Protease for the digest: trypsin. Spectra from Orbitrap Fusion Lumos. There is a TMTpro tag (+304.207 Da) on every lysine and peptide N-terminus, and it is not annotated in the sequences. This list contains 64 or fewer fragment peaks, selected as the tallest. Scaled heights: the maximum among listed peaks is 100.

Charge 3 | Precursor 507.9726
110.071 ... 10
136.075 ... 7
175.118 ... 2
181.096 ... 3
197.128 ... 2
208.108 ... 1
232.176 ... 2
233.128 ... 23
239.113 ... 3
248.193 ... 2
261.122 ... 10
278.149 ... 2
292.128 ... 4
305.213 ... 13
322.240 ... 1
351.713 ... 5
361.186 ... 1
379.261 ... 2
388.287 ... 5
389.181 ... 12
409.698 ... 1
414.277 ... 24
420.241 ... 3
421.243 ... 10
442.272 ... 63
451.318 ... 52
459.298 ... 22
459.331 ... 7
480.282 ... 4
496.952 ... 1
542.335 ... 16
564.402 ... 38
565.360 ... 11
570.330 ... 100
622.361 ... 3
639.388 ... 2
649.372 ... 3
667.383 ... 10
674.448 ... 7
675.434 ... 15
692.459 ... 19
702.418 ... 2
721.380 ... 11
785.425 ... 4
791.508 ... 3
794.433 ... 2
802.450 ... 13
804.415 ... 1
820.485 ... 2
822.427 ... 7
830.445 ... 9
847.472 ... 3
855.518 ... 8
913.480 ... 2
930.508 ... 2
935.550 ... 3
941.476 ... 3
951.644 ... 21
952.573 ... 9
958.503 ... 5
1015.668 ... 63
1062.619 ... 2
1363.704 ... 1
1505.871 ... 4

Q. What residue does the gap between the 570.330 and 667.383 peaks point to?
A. Measured gap 97.053 versus residue mass 97.053: a match to proline (P).

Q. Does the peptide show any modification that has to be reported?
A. None to report.

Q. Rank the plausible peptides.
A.
* HQPYQLK: near certain

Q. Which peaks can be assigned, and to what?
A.
b2	570.330
b1	442.272
y1	451.318
y2	564.402
a1	414.277
internal-PY-CO	233.128
y3	692.459
a2	542.335
y3-NH3	675.434
a4	802.450
tag ion	305.213
internal-QPY	389.181
b3	667.383
internal-PY	261.122
imm. H	110.071
y5	952.573
b4	830.445
y4	855.518
imm. Y	136.075
y3-H2O	674.448
b5	958.503
internal-YQ	292.128
y5-NH3	935.550
b5-NH3	941.476
b3-H2O	649.372
a5	930.508
a3	639.388

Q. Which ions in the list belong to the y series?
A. y1, y2, y3, y4 and y5.